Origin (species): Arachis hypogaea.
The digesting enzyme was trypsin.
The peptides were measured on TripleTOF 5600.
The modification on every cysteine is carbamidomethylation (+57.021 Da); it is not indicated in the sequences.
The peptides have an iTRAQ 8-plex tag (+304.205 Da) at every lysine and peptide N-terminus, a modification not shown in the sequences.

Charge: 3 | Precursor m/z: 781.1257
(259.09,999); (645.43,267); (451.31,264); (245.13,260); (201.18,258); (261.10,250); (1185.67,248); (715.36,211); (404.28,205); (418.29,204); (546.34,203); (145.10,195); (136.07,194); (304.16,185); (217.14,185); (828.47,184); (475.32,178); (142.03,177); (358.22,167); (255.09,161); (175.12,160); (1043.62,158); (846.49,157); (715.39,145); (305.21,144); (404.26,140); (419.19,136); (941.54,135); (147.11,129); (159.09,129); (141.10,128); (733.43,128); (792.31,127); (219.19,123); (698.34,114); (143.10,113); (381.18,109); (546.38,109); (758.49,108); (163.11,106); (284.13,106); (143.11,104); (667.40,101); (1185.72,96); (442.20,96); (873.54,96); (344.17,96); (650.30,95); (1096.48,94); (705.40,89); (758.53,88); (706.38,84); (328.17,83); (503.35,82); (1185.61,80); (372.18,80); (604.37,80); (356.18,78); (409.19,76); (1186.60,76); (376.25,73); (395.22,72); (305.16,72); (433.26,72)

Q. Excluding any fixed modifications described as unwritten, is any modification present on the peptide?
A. Yes, the peptide bears deamidation on N6.

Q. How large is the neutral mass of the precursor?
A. 2340.355 Da = 3 × (m/z − 1.00728).

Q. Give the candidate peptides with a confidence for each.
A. VAAVIN(deam)LGIPFILPGESAVR
Estimated confidence: fairly confident, 95%

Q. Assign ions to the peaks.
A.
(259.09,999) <unassigned>; (645.43,267) <b4>; (451.31,264) <unassigned>; (245.13,260) <unassigned>; (201.18,258) <unassigned>; (261.10,250) <unassigned>; (1185.67,248) <y11>; (715.36,211) <y7>; (404.28,205) <b1>; (418.29,204) <unassigned>; (546.34,203) <unassigned>; (145.10,195) <unassigned>; (136.07,194) <unassigned>; (304.16,185) <unassigned>; (217.14,185) <unassigned>; (828.47,184) <y8>; (475.32,178) <b2>; (142.03,177) <unassigned>; (358.22,167) <unassigned>; (255.09,161) <unassigned>; (175.12,160) <y1>; (1043.62,158) <b8>; (846.49,157) <unassigned>; (715.39,145) <unassigned>; (305.21,144) <intact tag>; (404.26,140) <unassigned>; (419.19,136) <unassigned>; (941.54,135) <y9>; (147.11,129) <unassigned>; (159.09,129) <unassigned>; (141.10,128) <unassigned>; (733.43,128) <unassigned>; (792.31,127) <unassigned>; (219.19,123) <unassigned>; (698.34,114) <y7-NH3>; (143.10,113) <unassigned>; (381.18,109) <unassigned>; (546.38,109) <unassigned>; (758.49,108) <unassigned>; (163.11,106) <unassigned>; (284.13,106) <internal PGE>; (143.11,104) <unassigned>; (667.40,101) <unassigned>; (1185.72,96) <unassigned>; (442.20,96) <internal PGESA>; (873.54,96) <b6>; (344.17,96) <unassigned>; (650.30,95) <unassigned>; (1096.48,94) <unassigned>; (705.40,89) <unassigned>; (758.53,88) <b5>; (706.38,84) <unassigned>; (328.17,83) <unassigned>; (503.35,82) <unassigned>; (1185.61,80) <unassigned>; (372.18,80) <unassigned>; (604.37,80) <unassigned>; (356.18,78) <unassigned>; (409.19,76) <unassigned>; (1186.60,76) <unassigned>; (376.25,73) <unassigned>; (395.22,72) <unassigned>; (305.16,72) <unassigned>; (433.26,72) <unassigned>

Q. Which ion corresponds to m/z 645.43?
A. Assignment for m/z 645.43: b4, i.e. the first 4 residues (VAAV), charge 1+.